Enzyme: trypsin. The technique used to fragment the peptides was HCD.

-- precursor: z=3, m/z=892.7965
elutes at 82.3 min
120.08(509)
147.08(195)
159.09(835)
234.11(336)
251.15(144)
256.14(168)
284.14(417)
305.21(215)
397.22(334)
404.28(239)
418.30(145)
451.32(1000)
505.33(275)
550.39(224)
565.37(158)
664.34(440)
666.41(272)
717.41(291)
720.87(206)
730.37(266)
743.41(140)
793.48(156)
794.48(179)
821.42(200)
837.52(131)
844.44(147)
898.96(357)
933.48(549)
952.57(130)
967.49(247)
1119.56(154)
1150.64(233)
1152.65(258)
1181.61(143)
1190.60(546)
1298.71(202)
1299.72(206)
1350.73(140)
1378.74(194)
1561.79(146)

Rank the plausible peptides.
(tmtpro)-VTPDTDWAHLLQDHPWLLSQ [confident]

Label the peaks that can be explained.
159.09 imm. W, 933.48 b6, 1190.60 b8, 664.34 b9(2+), 284.14 int(PW), 898.96 b13(2+), 234.11 y2, 397.22 int(PWL), 717.41 b4, 505.33 b2, 967.49 b14(2+), 404.28 b1, 305.21 intact tag, 720.87 b10(2+), 147.08 y1, 256.14 int(PW-CO), 1119.56 b7, 251.15 int(HL), 743.41 y6

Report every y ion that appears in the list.
y1, y2 and y6.

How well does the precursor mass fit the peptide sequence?
That is an error of +0.3 ppm, since the calculated m/z is 892.7962.

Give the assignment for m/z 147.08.
m/z 147.08 is assigned as y1, that is, the last residue (Q), charge 1+.

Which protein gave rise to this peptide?
ATP-citrate synthase (Acly, Q91V92), residues 34 to 53.